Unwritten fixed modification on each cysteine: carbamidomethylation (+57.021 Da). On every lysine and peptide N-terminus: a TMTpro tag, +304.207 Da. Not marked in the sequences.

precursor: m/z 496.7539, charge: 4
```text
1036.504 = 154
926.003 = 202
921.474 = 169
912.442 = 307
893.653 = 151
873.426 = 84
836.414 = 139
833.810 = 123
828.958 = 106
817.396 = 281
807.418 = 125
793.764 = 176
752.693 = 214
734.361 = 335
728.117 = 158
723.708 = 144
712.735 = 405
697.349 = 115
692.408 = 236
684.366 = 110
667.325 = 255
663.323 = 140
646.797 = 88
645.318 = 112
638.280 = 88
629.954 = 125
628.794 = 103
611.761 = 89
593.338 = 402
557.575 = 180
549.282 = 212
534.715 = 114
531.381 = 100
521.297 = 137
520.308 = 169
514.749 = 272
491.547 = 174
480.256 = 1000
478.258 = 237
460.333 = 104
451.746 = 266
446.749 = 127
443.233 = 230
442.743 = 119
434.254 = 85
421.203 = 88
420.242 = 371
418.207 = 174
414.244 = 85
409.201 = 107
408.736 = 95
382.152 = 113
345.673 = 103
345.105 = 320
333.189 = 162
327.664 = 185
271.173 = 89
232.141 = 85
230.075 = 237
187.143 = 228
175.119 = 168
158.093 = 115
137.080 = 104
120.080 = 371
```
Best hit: DENATLDGGDVLFTGR (0.99)
Modifications: only the fixed ones; Molecular formula: C78[13C]7H135N21[15N]2O31; Theoretical neutral mass: 1982.9870 Da; Precursor error: -0.2 ppm; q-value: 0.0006; From protein: N(G),N(G)-dimethylarginine dimethylaminohydrolase 1 (DDAH1, O94760); Position in protein: 121-136; Organism: Homo sapiens; Measured neutral mass: 1982.986 Da
Assigned peaks: immonium F at 120.080, y1-NH3+ at 158.093, y1+ at 175.119, internal-DGG at 230.075, y2+ at 232.141, y3+ at 333.189, internal-DGGD at 345.105, b1+ at 420.242, y4+ at 480.256, a2+ at 521.297, b2+ at 549.282, y5+ at 593.338, b3-H2O+ at 645.318, b3+ at 663.323, y6+ at 692.408, b4+ at 734.361, b5-H2O+ at 817.396, y9+ at 921.474, y10+ at 1036.504

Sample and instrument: Species: Homo sapiens. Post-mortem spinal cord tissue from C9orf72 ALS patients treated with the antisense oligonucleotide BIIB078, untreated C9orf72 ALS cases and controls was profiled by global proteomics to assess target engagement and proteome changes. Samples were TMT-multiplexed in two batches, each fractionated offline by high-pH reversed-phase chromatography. Experimental condition: run type: fraction series; material: spinal cord tissue; extract: high-pH reversed-phase peptide fraction; fraction: 43. Protein digestion was performed with trypsin. Which instrument and fragmentation? Orbitrap Astral and HCD.